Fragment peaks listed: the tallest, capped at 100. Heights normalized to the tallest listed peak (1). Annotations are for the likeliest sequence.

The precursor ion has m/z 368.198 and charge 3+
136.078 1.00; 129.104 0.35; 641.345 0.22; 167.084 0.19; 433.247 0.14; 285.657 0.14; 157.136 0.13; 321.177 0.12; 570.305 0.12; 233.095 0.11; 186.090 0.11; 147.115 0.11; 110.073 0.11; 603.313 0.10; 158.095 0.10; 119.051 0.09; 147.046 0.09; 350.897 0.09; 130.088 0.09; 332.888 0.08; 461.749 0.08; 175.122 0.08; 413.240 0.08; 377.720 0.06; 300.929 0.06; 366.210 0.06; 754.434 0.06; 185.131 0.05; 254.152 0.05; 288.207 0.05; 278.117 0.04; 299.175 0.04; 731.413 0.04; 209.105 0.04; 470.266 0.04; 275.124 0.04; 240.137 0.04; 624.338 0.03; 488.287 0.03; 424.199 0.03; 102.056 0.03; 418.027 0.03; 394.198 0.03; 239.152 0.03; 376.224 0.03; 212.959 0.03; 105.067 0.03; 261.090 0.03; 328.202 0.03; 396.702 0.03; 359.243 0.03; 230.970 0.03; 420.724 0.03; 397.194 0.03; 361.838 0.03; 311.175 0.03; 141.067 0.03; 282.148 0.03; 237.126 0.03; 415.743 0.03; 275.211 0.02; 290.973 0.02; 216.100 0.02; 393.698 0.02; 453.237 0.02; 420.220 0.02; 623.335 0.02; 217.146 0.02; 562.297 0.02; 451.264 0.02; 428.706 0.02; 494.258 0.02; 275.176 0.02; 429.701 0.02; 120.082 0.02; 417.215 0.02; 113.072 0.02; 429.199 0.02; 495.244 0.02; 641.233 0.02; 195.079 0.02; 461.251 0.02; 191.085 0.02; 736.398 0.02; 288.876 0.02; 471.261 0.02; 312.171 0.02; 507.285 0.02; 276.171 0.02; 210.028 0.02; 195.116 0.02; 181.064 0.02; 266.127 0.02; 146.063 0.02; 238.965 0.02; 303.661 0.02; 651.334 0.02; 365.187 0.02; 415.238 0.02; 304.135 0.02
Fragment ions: 147.115: y1 +K; 275.176: y3 +GA; 376.224: y4 +T; 433.247: y5 +G; 570.305: y6 +H; 285.657: y6²⁺; 641.345: y7 +A; 321.177: y7²⁺; 754.434: y8 +I; 377.720: y8²⁺; 413.240: y9²⁺ +A; 470.266: y10²⁺ +N; 278.117: b2 +YN; 129.104: y1-H2O; 130.088: y1-NH3; 415.238: y5-H2O; 623.335: y7-H2O; 312.171: y7-H2O²⁺; 461.251: y10-H2O²⁺; 461.749: y10-NH3²⁺; 261.090: b2-NH3; 157.136: internal-AI-CO; 158.095: internal-NA-CO; 185.131: internal-AI; 186.090: internal-NA; 209.105: internal-AH; 216.100: internal-GTG; 266.127: internal-AHG; 299.175: internal-NAI; 110.073: Imm-H; 136.078: Imm-Y
Call: YNAIAHGTGAK
Probability: 99%
Competing matches: -
Molecular formula: C48H75N15O15
Bond coverage: 9 of 10
Protein match: 2,3-bisphosphoglycerate-independent phosphoglycerate mutase (gpmI, A0AAW9K1F3)
Protein positions: 202-212
Specificity: one end was not made by the enzyme

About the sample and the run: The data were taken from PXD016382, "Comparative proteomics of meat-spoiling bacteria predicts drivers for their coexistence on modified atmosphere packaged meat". Proteins were proteolysed with trypsin. Acquisition details: instrument Q Exactive HF-X, fragmentation HCD.